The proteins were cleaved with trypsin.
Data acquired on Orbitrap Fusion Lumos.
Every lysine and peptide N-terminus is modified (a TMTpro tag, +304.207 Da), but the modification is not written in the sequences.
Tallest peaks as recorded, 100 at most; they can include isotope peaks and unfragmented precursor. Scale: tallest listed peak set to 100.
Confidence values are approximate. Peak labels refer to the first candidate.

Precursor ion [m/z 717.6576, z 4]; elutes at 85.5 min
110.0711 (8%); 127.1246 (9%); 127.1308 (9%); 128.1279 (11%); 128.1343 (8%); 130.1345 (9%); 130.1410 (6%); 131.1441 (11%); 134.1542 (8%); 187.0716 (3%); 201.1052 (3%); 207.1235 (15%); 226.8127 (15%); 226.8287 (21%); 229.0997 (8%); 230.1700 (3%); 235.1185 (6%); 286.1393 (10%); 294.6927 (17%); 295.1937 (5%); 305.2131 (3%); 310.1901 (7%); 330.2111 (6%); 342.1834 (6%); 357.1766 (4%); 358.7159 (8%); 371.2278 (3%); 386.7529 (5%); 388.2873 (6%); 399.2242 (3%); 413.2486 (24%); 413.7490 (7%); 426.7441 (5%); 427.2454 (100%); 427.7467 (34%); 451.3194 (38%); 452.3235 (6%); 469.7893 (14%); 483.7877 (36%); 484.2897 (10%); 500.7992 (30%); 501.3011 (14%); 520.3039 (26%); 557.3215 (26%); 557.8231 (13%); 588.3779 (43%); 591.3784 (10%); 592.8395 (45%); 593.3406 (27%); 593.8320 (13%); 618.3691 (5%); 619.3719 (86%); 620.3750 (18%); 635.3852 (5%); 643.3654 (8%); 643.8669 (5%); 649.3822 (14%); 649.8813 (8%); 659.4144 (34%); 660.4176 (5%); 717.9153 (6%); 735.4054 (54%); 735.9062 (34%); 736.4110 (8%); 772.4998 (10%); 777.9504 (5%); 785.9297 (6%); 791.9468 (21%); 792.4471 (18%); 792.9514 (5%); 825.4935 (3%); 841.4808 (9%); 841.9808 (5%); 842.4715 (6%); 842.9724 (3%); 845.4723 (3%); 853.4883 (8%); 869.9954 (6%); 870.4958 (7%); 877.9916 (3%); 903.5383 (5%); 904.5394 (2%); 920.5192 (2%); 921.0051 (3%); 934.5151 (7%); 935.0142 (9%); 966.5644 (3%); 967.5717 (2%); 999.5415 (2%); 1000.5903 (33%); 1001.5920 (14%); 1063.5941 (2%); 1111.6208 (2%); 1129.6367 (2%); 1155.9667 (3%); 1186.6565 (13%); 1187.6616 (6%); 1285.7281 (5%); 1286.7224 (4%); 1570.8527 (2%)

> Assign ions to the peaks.
451.3194 is y1; 588.3779 is y2; 294.6927 is y2 2+; 659.4144 is y3; 330.2111 is y3 2+; 772.4998 is y4; 386.7529 is y4 2+; 903.5383 is y5; 1000.5903 is y6; 500.7992 is y6 2+; 1129.6367 is y7; 1186.6565 is y8; 593.8320 is y8 2+; 1285.7281 is y9; 643.3654 is y9 2+; 1570.8527 is y12; 785.9297 is y12 2+; 842.4715 is y13 2+; 877.9916 is y14 2+; 520.3039 is b2; 619.3719 is b3; 853.4883 is b5; 427.2454 is b5 2+; 966.5644 is b6; 483.7877 is b6 2+; 557.3215 is b7 2+; 592.8395 is b8 2+; 649.3822 is b9 2+; 735.4054 is b11 2+; 791.9468 is b12 2+; 841.4808 is b13 2+; 869.9954 is b14 2+; 934.5151 is b15 2+; 591.3784 is a3; 825.4935 is a5; 187.0716 is int(GQ[Deamidated]); 201.1052 is int(PM-CO); 207.1235 is int(PH-CO); 229.0997 is int(PM); 235.1185 is int(PH); 286.1393 is int(IGD); 342.1834 is int(PML); 357.1766 is int(AIGD); 399.2242 is int(IGDI); 110.0711 is H immonium; 305.2131 is cleaved tag; 127.1246 is tag reporter; 127.1308 is tag reporter; 128.1279 is tag reporter; 128.1343 is tag reporter; 130.1345 is tag reporter; 130.1410 is tag reporter; 131.1441 is tag reporter; 134.1542 is tag reporter; 295.1937 is y2 2+ 13C; 427.7467 is b5 2+ 13C; 452.3235 is y1 13C; 484.2897 is b6 2+ 13C; 501.3011 is y6 2+ 13C; 557.8231 is b7 2+ 13C; 593.3406 is b8 2+ 13C; 620.3750 is b3 13C; 643.8669 is y9 2+ 13C; 649.8813 is b9 2+ 13C; 660.4176 is y3 13C; 735.9062 is b11 2+ 13C; 736.4110 is b11 2+ 13C2; 792.4471 is b12 2+ 13C; 792.9514 is b12 2+ 13C2; 841.9808 is b13 2+ 13C; 842.9724 is y13 2+ 13C; 870.4958 is b14 2+ 13C; 904.5394 is y5 13C; 935.0142 is b15 2+ 13C; 967.5717 is b6 13C; 1001.5920 is y6 13C; 1187.6616 is y8 13C; 1286.7224 is y9 13C

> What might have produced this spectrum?
TNVPHIFAIGDIVGQ[Deamidated]PMLAHK
Est. probability: 0.99